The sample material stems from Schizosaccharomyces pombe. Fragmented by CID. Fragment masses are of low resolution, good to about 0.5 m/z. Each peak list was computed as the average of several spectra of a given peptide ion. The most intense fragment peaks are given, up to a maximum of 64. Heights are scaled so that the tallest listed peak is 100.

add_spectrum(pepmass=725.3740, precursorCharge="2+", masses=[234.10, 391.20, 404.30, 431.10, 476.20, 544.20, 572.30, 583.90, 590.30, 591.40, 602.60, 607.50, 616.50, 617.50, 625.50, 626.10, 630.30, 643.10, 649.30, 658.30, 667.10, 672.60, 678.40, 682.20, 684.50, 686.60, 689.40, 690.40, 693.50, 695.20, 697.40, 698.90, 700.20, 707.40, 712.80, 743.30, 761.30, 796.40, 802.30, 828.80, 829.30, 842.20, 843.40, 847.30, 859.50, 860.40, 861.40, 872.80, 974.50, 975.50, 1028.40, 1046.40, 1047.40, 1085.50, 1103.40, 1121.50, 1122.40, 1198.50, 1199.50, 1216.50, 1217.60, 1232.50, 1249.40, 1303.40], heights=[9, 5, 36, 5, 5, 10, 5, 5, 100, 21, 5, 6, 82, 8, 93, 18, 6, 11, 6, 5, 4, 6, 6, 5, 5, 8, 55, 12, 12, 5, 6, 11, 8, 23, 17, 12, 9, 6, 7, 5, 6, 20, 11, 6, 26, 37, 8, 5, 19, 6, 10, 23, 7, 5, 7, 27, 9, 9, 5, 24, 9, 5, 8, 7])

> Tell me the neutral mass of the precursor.
Neutral mass: 1448.733 Da; formula: (m/z − 1.00728) × 2.

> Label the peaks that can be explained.
234.10: y2; 404.30: y4; 476.20: b4; 572.30: y5-18; 590.30: y5; 591.40: y5 13C; 616.50: y11-18^2+; 625.50: y11^2+; 630.30: b6-18; 689.40: y6; 690.40: y6 13C; 743.30: b7-18; 761.30: b7; 859.50: y8; 860.40: b8; 861.40: b8 13C; 974.50: y9; 975.50: y9 13C; 1028.40: b9-18; 1046.40: b9; 1047.40: b9 13C; 1085.50: b10-18; 1103.40: b10; 1121.50: y10; 1122.40: y10 13C; 1198.50: b11-18; 1216.50: b11; 1217.60: b11 13C; 1232.50: y11-17

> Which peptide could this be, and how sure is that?
SIQM(ox)DGLVWGLSK - 99%